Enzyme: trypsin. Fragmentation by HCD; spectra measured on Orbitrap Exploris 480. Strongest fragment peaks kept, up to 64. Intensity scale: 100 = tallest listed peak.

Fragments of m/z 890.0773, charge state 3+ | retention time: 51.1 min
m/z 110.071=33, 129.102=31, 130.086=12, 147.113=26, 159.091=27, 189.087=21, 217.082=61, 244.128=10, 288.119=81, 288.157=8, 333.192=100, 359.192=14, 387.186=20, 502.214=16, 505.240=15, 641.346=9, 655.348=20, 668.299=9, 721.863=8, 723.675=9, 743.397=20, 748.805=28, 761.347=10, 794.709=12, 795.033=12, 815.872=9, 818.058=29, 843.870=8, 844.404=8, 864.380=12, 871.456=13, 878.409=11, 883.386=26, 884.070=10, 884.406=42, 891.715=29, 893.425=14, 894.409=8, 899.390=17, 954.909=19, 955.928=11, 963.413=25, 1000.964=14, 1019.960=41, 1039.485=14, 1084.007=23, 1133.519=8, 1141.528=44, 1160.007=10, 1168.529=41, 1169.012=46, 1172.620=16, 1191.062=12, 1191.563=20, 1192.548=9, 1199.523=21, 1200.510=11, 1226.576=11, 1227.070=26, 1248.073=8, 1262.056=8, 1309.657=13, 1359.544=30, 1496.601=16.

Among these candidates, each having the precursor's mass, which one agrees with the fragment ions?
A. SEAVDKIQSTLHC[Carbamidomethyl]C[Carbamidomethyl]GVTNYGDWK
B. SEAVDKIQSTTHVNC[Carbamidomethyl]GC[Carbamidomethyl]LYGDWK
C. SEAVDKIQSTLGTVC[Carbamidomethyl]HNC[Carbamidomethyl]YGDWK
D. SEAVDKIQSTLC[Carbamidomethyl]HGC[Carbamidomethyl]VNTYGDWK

SEAVDKIQSTLHC[Carbamidomethyl]C[Carbamidomethyl]GVTNYGDWK, candidate A. Matched b and y ion counts: 30 for A, 19 for B, 22 for C and 26 for D.

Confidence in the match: very strong
Peaks accounted for:
imm(H)	110.071
y1-H2O	129.102
y1-NH3	130.086
y1	147.113
imm(W)	159.091
a2	189.087
b2	217.082
int DK	244.128
b3	288.119
y2	333.192
a4	359.192
b4	387.186
b5	502.214
y4	505.240
b12(2+)	655.348
y5	668.299
b7	743.397
y12(2+)	748.805
b15(2+)	843.870
b8	871.456
y7	883.386
parent-H2O(3+)	884.070
parent-NH3(3+)	884.406
b16(2+)	893.425
y15(2+)	899.390
y16-NH3(2+)	954.909
y16(2+)	963.413
b18(2+)	1000.964
y17(2+)	1019.960
y9	1039.485
y18(2+)	1084.007
y19(2+)	1141.528
b21-NH3(2+)	1160.007
b21(2+)	1168.529
b11	1172.620
y20(2+)	1191.062
y20(2+) iso1	1191.563
y10	1199.523
y21(2+)	1226.576
y21(2+) iso1	1227.070
b12	1309.657
y11	1359.544
y12	1496.601